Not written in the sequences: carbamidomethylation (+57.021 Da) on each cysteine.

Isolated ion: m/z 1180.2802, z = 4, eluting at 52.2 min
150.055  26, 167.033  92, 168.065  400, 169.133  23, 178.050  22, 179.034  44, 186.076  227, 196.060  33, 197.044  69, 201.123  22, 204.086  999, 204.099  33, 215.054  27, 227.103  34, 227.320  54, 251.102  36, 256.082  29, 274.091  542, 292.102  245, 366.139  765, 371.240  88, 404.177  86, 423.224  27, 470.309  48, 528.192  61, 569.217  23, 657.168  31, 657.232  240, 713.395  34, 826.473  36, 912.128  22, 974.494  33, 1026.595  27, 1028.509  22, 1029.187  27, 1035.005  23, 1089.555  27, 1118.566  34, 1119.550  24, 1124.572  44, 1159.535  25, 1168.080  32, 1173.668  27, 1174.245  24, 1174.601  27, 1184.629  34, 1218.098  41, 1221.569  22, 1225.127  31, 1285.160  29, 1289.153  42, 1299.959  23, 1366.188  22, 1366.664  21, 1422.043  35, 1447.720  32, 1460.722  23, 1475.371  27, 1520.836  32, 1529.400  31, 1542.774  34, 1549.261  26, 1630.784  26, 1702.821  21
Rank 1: none found
Precursor neutral mass: 4717.092 Da

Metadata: Recorded for this sample: material: plasma. Digested with trypsin. Precursors were fragmented using HCD.